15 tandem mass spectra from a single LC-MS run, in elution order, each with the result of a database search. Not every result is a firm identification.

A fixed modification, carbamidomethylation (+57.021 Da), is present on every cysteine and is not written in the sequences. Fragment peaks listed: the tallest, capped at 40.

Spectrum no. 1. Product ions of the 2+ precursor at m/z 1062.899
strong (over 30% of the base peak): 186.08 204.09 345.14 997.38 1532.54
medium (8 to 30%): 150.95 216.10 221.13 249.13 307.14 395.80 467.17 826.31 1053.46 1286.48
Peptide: TFTNESCCQGNSGGGTCCK 0.90
Elemental formula: C79H125N27O34S4 | Intensity explained: 52% | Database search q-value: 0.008 | Observed mass: 2123.783 Da | Stretches of unproven order: T1-F2, T3-E5, S6-Q9, G10-N11, S12-T16, C18-K19
Explained peaks: 216.10 internal TN; 221.13 a2; 249.13 b2; 307.14 y2; 345.14 internal TNE; 467.17 y3; 826.31 y8; 997.38 y10; 1532.54 y14

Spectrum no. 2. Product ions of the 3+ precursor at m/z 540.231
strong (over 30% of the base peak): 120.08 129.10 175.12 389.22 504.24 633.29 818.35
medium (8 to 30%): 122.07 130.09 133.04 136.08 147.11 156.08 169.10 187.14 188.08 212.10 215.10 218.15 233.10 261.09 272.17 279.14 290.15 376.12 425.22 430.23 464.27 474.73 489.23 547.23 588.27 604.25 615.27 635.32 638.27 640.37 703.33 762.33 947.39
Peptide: EGFGHQNSEEDVDR 0.90
Elemental formula: C65H95N21O28 | Intensity explained: 35% | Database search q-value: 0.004 | Observed mass: 1617.671 Da | Stretches of unproven order: E1-S8
Explained peaks: 120.08 F immonium; 175.12 y1; 290.15 y2; 389.22 y3; 504.24 y4; 615.27 y5-H2O; 633.29 y5; 638.27 b6-H2O; 762.33 y6

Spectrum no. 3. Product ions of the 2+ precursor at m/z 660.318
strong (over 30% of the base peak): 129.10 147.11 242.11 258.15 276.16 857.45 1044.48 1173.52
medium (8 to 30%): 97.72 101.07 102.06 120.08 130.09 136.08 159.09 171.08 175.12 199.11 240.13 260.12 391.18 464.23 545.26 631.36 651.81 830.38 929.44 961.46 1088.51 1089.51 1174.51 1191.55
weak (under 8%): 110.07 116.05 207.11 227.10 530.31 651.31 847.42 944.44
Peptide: GAWTREEVDEK 0.90
Elemental formula: C56H86N16O21 | Intensity explained: 61% | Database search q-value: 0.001 | Observed mass: 1318.621 Da | Stretches of unproven order: G1-A2, W3-E7
Explained peaks: 101.07 a2; 102.06 E immonium; 129.10 y1-H2O; 130.09 y1-NH3; 147.11 y1; 159.09 W immonium; 258.15 y2-H2O; 276.16 y2; 391.18 y3; 651.31 precursor-H2O++; 651.81 precursor-NH3++; 830.38 b7; 929.44 b8; 1044.48 b9; 1173.52 b10; 1191.55 y9

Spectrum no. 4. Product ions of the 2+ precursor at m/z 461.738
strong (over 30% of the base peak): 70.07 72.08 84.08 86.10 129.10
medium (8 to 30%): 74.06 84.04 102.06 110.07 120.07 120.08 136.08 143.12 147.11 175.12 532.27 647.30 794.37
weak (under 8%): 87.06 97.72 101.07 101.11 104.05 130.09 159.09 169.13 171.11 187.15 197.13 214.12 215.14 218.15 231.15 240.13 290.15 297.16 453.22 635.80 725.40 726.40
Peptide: KFDLEDR 0.90
Elemental formula: C40H63N11O14 | Intensity explained: 46% | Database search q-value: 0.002 | Observed mass: 921.461 Da | Stretches of unproven order: L4-E5
Explained peaks: 84.04 E-H2O immonium; 84.08 K-NH3 immonium; 86.10 L/I immonium; 101.11 a1; 102.06 E immonium; 120.08 F immonium; 175.12 y1; 290.15 y2; 453.22 precursor-NH3++; 532.27 y4; 647.30 y5; 794.37 y6

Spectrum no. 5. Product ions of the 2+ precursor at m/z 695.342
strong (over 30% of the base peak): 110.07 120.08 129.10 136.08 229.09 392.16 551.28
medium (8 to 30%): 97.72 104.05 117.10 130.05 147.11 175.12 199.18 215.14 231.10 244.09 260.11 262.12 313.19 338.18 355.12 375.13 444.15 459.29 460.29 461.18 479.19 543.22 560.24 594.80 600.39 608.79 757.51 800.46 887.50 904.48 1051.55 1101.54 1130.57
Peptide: none found
Observed mass: 1388.669 Da

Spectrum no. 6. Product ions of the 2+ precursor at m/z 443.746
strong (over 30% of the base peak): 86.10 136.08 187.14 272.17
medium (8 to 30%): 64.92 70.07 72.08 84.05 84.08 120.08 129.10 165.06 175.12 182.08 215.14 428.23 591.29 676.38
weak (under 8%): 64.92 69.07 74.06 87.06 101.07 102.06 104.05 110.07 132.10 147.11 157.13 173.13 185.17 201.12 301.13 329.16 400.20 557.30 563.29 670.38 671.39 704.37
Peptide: TLDREPR 0.25
Observed mass: 885.477 Da
Explained peaks: 70.07 P immonium; 74.06 a1; 84.05 E-H2O immonium; 86.10 L/I immonium; 102.06 E immonium; 175.12 y1; 187.14 a2; 215.14 b2; 272.17 y2; 557.30 y4

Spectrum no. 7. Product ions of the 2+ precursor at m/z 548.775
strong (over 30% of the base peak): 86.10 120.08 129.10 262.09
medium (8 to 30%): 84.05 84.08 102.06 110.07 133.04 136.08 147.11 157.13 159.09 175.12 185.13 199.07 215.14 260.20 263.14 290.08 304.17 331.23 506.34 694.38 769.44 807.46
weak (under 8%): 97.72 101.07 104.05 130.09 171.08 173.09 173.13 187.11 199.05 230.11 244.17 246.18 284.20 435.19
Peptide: CEDLAVYVK 0.40
Observed mass: 1095.535 Da
Explained peaks: 84.05 E-H2O immonium; 84.08 K-NH3 immonium; 86.10 L/I immonium; 102.06 E immonium; 129.10 y1-H2O; 130.09 y1-NH3; 133.04 a1; 136.08 Y immonium; 147.11 y1; 157.13 internal LA-CO; 185.13 internal LA; 246.18 y2; 262.09 a2; 263.14 internal VY; 284.20 internal LAV; 290.08 b2; 807.46 y7

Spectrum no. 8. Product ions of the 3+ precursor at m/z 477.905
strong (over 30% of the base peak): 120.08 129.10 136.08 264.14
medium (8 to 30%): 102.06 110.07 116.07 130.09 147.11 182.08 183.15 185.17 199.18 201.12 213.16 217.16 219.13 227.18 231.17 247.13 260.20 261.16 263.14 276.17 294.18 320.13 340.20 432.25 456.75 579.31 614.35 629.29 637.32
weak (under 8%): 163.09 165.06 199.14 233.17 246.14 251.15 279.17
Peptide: KTSMEEFFGDLK 0.80
Observed mass: 1430.693 Da
Explained peaks: 102.06 E immonium; 120.08 F immonium; 129.10 y1-H2O; 130.09 y1-NH3; 147.11 y1; 260.20 y2; 320.13 internal TSM; 432.25 y4; 579.31 y5

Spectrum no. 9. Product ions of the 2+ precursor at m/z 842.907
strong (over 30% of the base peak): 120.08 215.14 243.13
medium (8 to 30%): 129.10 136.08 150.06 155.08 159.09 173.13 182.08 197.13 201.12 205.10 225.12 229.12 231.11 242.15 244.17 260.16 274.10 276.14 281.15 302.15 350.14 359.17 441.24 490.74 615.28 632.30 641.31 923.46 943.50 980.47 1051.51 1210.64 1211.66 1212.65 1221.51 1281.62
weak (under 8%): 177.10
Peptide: no peptide assigned
Observed mass: 1683.799 Da

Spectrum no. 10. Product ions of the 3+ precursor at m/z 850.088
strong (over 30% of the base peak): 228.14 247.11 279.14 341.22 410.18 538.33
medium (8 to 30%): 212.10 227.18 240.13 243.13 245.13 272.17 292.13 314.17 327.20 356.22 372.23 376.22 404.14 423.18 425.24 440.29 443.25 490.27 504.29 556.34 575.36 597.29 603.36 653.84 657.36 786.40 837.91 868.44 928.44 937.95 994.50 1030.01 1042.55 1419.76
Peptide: SFSPAAIAEPFDDVDGLSTAREPR 0.60
Observed mass: 2547.242 Da
Explained peaks: 272.17 y2; 837.91 y15++; 937.95 y17++; 994.50 y18++; 1030.01 y19++

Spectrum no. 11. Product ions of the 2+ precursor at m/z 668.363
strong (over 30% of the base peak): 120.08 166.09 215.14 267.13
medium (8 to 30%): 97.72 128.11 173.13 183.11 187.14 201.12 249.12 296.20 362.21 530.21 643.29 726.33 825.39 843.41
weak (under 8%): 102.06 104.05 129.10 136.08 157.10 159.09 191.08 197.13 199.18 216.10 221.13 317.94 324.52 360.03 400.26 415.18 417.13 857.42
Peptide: no reliable match
Observed mass: 1334.711 Da

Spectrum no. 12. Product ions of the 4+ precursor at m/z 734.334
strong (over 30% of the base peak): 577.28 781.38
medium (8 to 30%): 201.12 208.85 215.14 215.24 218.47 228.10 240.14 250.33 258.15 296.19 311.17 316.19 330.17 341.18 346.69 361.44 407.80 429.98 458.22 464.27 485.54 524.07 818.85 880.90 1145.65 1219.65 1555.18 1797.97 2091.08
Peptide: not identified
Observed mass: 2933.307 Da

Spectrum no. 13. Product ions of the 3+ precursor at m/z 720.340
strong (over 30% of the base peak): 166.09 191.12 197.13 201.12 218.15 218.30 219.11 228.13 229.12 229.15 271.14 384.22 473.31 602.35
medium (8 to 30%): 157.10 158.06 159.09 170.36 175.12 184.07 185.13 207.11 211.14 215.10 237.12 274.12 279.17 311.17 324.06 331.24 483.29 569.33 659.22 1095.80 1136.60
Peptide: not identified
Observed mass: 2157.998 Da

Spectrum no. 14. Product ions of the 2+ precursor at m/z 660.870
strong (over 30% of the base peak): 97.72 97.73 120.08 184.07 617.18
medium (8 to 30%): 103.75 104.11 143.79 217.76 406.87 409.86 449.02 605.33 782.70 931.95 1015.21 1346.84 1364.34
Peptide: not identified
Observed mass: 1319.725 Da

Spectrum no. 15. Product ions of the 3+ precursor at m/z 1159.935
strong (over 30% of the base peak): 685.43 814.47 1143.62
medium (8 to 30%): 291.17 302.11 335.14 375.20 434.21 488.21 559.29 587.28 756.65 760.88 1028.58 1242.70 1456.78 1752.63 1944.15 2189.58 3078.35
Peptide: GNYVAVGTMEPFIDIWDLDVVDTLEPVATLGK 0.90
Elemental formula: C159H245N35O50S | Intensity explained: 64% | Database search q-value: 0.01 | Observed mass: 3476.783 Da | Stretches of unproven order: G1-Y3, A5-V20, D22-L24, P26-K32
Explained peaks: 302.11 internal WD; 335.14 b3; 434.21 b4; 488.21 b5-NH3; 587.28 b6-NH3; 685.43 y7; 814.47 y8; 1143.62 y11; 1242.70 y12

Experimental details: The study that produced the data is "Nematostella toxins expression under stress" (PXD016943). Material from Nematostella vectensis was analysed. Three female polyps per tube frozen in liquid nitrogen, lysed in 8 M urea/400 mM ammonium bicarbonate, centrifuged, BCA assay; 10 µg protein analysed by LC-MS/MS on Q Exactive Plus, label-free quantification, technical triplicates. Sample conditions: material: whole polyps (3 females pooled); strain: North Carolina population; treatment: control (20 °C, normal conditions). Peptides were produced with trypsin as the protease. Peptides were fragmented with HCD.